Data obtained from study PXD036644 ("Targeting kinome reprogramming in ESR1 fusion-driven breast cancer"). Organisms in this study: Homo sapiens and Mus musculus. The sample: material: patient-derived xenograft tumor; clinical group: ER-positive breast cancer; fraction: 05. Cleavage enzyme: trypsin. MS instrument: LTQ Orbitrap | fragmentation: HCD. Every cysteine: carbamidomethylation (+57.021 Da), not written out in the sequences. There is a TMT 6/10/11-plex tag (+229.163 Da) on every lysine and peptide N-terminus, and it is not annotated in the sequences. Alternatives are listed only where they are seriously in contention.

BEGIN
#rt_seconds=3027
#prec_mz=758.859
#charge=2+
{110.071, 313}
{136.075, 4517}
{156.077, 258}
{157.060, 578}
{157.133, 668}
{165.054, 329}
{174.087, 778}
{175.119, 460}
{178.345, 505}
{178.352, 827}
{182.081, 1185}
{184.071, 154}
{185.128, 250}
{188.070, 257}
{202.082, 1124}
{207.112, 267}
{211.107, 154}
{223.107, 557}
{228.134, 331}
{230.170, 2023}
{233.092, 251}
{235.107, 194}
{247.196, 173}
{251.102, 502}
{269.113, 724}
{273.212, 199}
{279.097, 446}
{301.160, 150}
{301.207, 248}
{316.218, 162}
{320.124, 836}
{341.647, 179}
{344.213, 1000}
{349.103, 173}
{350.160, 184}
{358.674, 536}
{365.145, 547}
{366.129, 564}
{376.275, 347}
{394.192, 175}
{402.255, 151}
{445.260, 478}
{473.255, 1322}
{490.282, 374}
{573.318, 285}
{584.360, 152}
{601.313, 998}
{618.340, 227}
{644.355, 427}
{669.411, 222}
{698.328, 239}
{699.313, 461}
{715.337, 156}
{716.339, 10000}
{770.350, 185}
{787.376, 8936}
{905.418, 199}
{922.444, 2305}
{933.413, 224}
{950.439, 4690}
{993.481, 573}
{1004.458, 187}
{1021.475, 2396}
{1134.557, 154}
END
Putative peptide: NEQDAYAINSY
Confidence: 0.99
Next best: none close
Modifications: only the fixed ones
Elemental formula: C63[13C]4H98N15[15N]O24
Matched intensity: 83%
Source protein: Acetyl-CoA acetyltransferase, mitochondrial (ACAT1, P24752)
Location: 209-219
Measured neutral mass: 1515.703 Da
Residues whose order the peaks leave open: none
Ion assignments: imm. Y 136.075; int AI-28 157.133; int NS-28 174.087; y1 182.081; int NS-18 184.071; int AI 185.128; int NS 202.082; int AY-28 207.112; int IN 228.134; cleaved tag 230.170; int AY 235.107; y2-18 251.102; y2 269.113; a1 316.218; b1 344.213; y3-18 365.145; y3-17 366.129; a2 445.260; b2 473.255; a3 573.318; b3 601.313; b4-18 698.328; b4-17 699.313; b4 716.339; b5-17 770.350; b5 787.376; a6 922.444; b6-17 933.413; b6 950.439; a7 993.481; b7-17 1004.458; b7 1021.475; b8 1134.557